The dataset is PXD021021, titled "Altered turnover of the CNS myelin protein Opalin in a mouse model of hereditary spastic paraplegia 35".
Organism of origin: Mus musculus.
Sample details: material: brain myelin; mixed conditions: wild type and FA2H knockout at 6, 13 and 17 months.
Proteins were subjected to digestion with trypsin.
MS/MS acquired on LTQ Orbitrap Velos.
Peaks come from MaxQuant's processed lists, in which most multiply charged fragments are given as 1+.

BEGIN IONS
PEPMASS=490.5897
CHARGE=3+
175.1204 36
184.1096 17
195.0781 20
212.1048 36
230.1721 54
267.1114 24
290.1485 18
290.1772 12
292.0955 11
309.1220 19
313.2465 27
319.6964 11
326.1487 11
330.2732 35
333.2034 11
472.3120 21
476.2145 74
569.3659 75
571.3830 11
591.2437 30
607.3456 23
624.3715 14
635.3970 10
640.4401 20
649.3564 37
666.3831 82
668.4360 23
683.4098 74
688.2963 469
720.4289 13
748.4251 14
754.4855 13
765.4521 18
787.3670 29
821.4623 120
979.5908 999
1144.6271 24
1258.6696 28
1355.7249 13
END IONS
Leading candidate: NPNK(tmt)VPDGEDR (very high)
Precursor mass error: -0.0 ppm; Cleavages seen: 9 of 10; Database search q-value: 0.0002; From protein: Reticulon-3 (Rtn3, Q9ES97); Protein positions: 188-198
Peak labels: {"y6": 688.2963, "b4-NH3": 666.3831, "int. PNK(tmt)": 569.3659, "b4": 683.4098, "y4": 476.2145, "tag ion": 230.1721, "b2": 212.1048, "y1": 175.1204, "y5": 591.2437, "y7": 787.3670, "y9": 1258.6696, "y8": 1144.6271, "int. PNK(tmt)V": 668.4360, "b2-NH3": 195.0781, "b3-NH3": 309.1220, "y2": 290.1485, "b5-NH3": 765.4521, "a2": 184.1096, "y10": 1355.7249, "int. NK(tmt)V": 571.3830, "b4-H2O++": 333.2034, "b3": 326.1487}